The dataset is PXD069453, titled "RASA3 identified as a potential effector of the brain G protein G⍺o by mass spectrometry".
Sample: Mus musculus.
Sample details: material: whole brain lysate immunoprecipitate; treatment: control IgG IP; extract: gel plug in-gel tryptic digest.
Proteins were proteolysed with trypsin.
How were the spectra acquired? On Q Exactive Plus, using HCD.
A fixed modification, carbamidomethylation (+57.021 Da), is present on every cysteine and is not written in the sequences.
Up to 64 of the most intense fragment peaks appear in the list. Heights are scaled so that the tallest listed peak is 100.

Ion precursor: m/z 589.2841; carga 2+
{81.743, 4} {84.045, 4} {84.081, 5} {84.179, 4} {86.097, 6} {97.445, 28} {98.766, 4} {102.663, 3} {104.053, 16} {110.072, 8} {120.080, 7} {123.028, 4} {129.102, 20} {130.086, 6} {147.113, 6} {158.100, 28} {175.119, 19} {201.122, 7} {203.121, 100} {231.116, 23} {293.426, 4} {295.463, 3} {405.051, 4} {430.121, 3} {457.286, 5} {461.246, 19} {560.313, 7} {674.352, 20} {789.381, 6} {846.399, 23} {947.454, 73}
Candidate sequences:
1. MVTGDNVNTAR (0.99)
Elemental formula: C46H80N16O18S
Calculated mass: 1176.5557 Da
Protein match: Plasma membrane calcium-transporting ATPase 4 (Atp2b4, Q6Q477)
Protein positions: 695-705
Species: Mus musculus
Precursor neutral mass: 1176.554 Da
Interpreted peaks:
{81.743, 4}[?] {84.045, 4}[?] {84.081, 5}[?] {84.179, 4}[?] {86.097, 6}[?] {97.445, 28}[?] {98.766, 4}[?] {102.663, 3}[?] {104.053, 16}[immonium M] {110.072, 8}[?] {120.080, 7}[?] {123.028, 4}[?] {129.102, 20}[?] {130.086, 6}[?] {147.113, 6}[?] {158.100, 28}[?] {175.119, 19}[y1] {201.122, 7}[internal VT] {203.121, 100}[a2] {231.116, 23}[b2] {293.426, 4}[?] {295.463, 3}[?] {405.051, 4}[?] {430.121, 3}[?] {457.286, 5}[?] {461.246, 19}[y4] {560.313, 7}[y5] {674.352, 20}[y6] {789.381, 6}[y7] {846.399, 23}[y8] {947.454, 73}[y9]